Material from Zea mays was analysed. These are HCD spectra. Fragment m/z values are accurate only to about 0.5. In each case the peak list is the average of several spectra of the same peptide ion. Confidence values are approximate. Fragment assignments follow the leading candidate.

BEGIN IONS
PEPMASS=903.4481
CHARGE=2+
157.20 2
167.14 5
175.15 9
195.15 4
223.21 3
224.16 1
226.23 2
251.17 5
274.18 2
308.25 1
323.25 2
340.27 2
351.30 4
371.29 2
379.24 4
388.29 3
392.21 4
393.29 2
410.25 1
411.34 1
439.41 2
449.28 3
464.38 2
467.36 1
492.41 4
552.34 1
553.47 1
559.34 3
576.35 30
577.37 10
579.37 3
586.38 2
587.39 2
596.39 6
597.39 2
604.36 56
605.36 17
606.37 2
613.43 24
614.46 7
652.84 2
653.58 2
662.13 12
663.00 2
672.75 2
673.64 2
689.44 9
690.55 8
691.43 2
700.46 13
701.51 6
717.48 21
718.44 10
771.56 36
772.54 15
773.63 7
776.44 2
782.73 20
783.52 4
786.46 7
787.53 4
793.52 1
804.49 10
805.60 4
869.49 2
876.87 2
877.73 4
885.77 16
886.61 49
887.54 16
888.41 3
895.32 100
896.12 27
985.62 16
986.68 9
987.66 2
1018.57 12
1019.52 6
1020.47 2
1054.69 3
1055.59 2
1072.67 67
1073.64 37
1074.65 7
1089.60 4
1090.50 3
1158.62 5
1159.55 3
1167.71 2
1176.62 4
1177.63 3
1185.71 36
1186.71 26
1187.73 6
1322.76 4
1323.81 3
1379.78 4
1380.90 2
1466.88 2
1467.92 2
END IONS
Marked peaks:
y1 +R: 175.15
y2 +V: 274.18
y3 +N: 388.29
y5 +PQ: 613.43
y6 +S: 700.46
y7 +A: 771.56
y8 +D: 886.61
y9 +V: 985.62
y10 +S: 1072.67
y11 +L: 1185.71
y12 +H: 1322.76
y12++: 662.13
y13 +G: 1379.78
y15++ +PS: 782.73
b3 +QNP: 340.27
y5-NH3: 596.39
y10-H2O: 1054.69
y11-H2O: 1167.71
b2-NH3: 226.23
b3-NH3: 323.25
b4-NH3: 410.25
b6-NH3: 604.36
b7-NH3: 717.48
b8-NH3: 804.49
b10-NH3: 1018.57
b11-NH3: 1089.60
b12-NH3: 1176.62
y5-NH3 isotope: 597.39
b6-NH3 isotope: 605.36
y5 isotope: 614.46
y6 isotope: 701.51
b7-NH3 isotope: 718.44
y7 isotope: 772.54
b8-NH3 isotope: 805.60
y8 isotope: 887.54
y9 isotope: 986.68
b10-NH3 isotope: 1019.52
y10 isotope: 1073.64
b11-NH3 isotope: 1090.50
b12-NH3 isotope: 1177.63
y11 isotope: 1186.71
y12 isotope: 1323.81
y13 isotope: 1380.90
Putative peptide: QNPSGHLSVDASPQNVR
Probability correct: 0.99
Mods: none
Chemical formula: C74H120N26O27
Theoretical neutral mass: 1804.8816 Da
Cleavages seen: 14 of 16
Order not shown by the fragments: Q1-N2, P13-Q14